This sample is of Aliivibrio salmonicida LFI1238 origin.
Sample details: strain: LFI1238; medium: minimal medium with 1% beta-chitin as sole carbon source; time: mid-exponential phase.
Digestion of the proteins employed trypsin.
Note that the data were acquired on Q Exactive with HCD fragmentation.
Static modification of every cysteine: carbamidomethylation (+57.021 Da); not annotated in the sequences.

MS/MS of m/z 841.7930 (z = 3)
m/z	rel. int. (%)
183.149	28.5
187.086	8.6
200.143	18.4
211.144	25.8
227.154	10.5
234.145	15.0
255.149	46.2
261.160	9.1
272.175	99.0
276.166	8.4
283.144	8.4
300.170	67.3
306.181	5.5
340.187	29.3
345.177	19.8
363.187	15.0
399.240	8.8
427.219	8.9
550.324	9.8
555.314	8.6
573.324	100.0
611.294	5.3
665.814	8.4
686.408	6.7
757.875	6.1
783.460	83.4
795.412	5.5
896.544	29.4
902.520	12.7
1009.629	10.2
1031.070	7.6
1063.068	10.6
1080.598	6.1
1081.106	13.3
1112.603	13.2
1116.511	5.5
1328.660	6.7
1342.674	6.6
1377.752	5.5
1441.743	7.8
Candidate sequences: {"WLVSSM[Oxidation]PNRDQLAILPLPIESK": "near certain"}
Elemental formula: C114H187N29O33S
Precursor mass error: +0.2 ppm
Backbone bonds with an ion: 11 of 21
From protein: Probable HTH-type transcriptional regulator LeuO (leuO, B6EMM9)
Location: 261-282
Precursor neutral mass: 2522.357 Da
Assignments: {"int. LP-CO": 183.149, "int. LP": 211.144, "y2": 234.145, "a2": 272.175, "b2": 300.170, "int. PIE": 340.187, "y3-H2O": 345.177, "y3": 363.187, "b3": 399.240, "int. PIES": 427.219, "int. PLPIE": 550.324, "y5-H2O": 555.314, "y5": 573.324, "b11 2+": 665.814, "y6": 686.408, "b13 2+": 757.875, "y7": 783.460, "y8": 896.544, "y16 2+": 902.520, "y9": 1009.629, "y19-CH4SO 2+": 1031.070, "y19 2+": 1063.068, "y20-CH4SO 2+": 1080.598, "y20-CH4SO 2+ isotope": 1081.106, "y20 2+": 1112.603}